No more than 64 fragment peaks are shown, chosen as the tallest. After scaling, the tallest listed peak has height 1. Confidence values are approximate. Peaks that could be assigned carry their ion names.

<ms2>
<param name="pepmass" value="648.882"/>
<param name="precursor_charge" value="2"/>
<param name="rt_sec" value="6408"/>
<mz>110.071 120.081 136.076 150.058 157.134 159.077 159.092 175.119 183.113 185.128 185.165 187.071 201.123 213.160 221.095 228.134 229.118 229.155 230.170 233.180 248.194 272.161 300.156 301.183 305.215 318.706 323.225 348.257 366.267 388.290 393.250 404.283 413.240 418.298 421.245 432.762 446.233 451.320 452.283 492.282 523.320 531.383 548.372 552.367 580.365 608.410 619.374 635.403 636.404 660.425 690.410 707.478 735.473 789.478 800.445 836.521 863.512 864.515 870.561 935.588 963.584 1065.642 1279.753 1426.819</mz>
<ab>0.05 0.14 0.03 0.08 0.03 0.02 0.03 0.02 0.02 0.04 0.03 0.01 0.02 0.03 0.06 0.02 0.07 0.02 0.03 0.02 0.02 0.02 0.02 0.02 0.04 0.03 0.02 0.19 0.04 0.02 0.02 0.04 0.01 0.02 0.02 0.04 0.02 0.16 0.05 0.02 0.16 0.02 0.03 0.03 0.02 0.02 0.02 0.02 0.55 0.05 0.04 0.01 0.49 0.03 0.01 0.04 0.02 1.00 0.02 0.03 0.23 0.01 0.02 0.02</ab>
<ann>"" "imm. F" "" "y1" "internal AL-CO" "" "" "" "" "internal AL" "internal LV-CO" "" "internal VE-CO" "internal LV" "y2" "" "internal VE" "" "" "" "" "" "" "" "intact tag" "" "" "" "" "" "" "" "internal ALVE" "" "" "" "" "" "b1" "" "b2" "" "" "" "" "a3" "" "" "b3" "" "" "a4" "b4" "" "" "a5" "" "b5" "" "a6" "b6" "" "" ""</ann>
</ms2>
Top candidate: (+304.21)-FALVEVIAM - very strong
Modifications: a TMTpro tag on the N-terminus; Molecular formula: C55[13C]7H102N10[15N]2O15S; Matched intensity: 70%; Cleavages seen: 8 of 8; Neutral mass: 1295.749 Da; Peptide ends: one end was not made by the enzyme; Order taken from the database: none

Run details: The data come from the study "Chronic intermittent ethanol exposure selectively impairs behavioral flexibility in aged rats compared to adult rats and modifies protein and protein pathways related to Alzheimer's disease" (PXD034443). Derived from Rattus norvegicus. Sample details: material: hippocampus; time: aged (70 weeks old at start); tmt mix: ethanol gavage and water gavage rats; fraction: 13. Enzyme: trypsin. The measurements were made on Q Exactive HF.